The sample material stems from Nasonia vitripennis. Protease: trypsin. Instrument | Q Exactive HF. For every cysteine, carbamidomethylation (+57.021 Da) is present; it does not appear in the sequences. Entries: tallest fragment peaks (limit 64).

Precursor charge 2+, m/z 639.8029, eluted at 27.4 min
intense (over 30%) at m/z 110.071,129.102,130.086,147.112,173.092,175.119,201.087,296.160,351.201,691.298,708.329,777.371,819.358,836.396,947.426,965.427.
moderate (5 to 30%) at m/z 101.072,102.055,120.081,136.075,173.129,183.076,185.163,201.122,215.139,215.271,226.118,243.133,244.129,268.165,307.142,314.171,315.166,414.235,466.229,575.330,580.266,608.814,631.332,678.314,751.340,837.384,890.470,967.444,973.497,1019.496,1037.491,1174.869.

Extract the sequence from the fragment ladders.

In neutral form, the 2+ precursor at m/z 639.8029 has a mass of 1277.591 Da.

In the y series, reading runs from the C-terminus and begins at water plus a proton (19.018):
y1 147.112: +128.094 = K
y3 351.201: +204.089 = a gap (could be F + G, in either order)
y4 466.229: +115.028 = D
y5 580.266: +114.037 = N
y6 708.329: +128.063 = Q
y7 836.396: +128.067 = Q
y8 965.427: +129.031 = E
From the last y ion to the whole peptide (MH+): 313.17 = an open gap

b series, N-terminal end first, starting from the mass of a proton (1.007):
b2 201.087: +200.080 = a gap (could be A + E, in either order)
b3 314.171: +113.084 = L/I

Result: [200.080 Da]LEQQND[204.089 Da]K, incomplete where a mass is shown. Leu and Ile weigh the same, so both are written L.

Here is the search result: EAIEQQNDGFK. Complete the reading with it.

Gap 200.080 -> EA (200.080)
Gap 204.089 -> GF (204.090)
The peptide's calculated mass is 1277.589 Da.

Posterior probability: 99%
Assigned peaks:
101.072	immonium Q
102.055	a1
120.081	immonium F
129.102	y1-H2O
130.086	y1-NH3
147.112	y1
173.092	a2
183.076	b2-H2O
201.087	b2
215.139	int IE-CO
243.133	int IE
296.160	b3-H2O
314.171	b3
351.201	y3
466.229	y4
580.266	y5
691.298	y6-NH3
708.329	y6
819.358	y7-NH3
836.396	y7
947.426	y8-H2O
965.427	y8